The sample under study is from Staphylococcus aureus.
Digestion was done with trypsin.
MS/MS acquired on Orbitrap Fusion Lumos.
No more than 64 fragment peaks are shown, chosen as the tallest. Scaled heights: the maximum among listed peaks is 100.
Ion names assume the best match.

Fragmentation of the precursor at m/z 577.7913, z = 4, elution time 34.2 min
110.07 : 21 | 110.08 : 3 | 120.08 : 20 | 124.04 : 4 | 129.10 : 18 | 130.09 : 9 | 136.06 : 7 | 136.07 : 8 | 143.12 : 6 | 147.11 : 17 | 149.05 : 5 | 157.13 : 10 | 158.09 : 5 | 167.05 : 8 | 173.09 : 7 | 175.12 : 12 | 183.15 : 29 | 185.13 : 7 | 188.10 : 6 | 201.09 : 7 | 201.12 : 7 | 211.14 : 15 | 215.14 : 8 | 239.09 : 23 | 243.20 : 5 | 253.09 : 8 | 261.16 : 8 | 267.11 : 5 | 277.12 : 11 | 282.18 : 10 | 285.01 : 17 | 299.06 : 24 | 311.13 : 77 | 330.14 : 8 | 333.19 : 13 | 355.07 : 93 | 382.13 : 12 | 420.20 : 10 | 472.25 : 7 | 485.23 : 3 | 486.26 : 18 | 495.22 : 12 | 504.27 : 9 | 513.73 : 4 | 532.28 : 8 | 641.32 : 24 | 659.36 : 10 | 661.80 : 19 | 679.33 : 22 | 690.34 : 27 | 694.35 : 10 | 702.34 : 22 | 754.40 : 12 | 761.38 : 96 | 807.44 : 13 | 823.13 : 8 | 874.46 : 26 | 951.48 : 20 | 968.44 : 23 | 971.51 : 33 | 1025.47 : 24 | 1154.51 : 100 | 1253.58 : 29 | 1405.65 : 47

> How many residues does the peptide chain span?
The peptide is 20 residues long.

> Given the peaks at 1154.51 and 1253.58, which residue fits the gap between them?
The spacing of 99.07 matches valine (V), whose residue mass is 99.07.

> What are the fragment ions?
m/z 147.11: y(1) +K
m/z 504.27: y(4) +DEI
m/z 641.32: y(5) +H
m/z 472.25: b(4)
m/z 702.34: b(6) +TE
m/z 420.20: b(7)(2+) +H
m/z 968.44: b(8) +E
m/z 1025.47: b(9) +G
m/z 1154.51: b(10) +E
m/z 1253.58: b(11) +V
m/z 129.10: y(1)-H2O
m/z 130.09: y(1)-NH3
m/z 661.80: b(12)-H2O(2+)
m/z 382.13: HDE internal
m/z 495.22: LHDE internal
m/z 110.07: imm(H)

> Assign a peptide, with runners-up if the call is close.
RDVTTEHEGEVSTILHDEIK
How sure: confident

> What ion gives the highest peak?
You are looking at b(10) at m/z 1154.51, which corresponds to the first 10 residues (RDVTTEHEGE), charge 1+.

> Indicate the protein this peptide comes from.
nitric oxide dioxygenase (YHB, A0A0U1MVU7), residues 218 to 237; the same sequence is also encoded elsewhere (other genes: 12).